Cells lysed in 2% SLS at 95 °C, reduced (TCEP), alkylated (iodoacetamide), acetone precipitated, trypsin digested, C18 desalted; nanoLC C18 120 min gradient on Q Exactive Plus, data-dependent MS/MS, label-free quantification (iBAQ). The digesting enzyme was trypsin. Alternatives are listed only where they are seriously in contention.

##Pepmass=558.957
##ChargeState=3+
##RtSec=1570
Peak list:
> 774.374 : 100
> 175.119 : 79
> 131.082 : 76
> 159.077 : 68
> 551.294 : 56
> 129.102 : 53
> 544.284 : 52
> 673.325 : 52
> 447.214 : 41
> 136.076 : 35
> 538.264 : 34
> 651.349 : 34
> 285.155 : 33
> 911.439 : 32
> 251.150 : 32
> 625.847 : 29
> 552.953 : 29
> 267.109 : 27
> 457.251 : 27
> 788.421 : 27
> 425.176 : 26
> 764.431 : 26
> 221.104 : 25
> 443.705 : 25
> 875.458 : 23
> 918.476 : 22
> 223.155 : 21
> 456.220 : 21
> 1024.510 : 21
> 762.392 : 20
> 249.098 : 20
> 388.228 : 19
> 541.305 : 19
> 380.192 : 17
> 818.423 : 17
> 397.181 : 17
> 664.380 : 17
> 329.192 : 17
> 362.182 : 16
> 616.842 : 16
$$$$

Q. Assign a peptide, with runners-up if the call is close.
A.
#1 SAEHLLLHTESQGPR (confidence 99%)

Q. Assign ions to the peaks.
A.
a2: 131.082
b2: 159.077
y1: 175.119
int HL-CO: 223.155
int EH-H2O: 249.098
int HL: 251.150
int EH: 267.109
y3: 329.192
int EHL-H2O: 362.182
int EHL: 380.192
a4: 397.181
b4: 425.176
y8-H2O^2+: 447.214
y8^2+: 456.220
y4: 457.251
b5: 538.264
y5: 544.284
p-H2O^3+: 552.953
y11-H2O^2+: 616.842
y11^2+: 625.847
b6: 651.349
y6: 673.325
b7: 764.431
y7: 774.374
y8: 911.439
y9: 1024.510

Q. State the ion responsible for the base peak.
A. m/z 774.374 is identified as y7, representing the last 7 residues (TESQGPR), charge 1+.

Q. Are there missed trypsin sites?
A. None present.

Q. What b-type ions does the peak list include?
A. b2, b4, b5, b6 and b7.

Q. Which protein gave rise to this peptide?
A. Acetyltransferase, GNAT family (MXAN_2329, Q1D9X4), residues 45 to 59.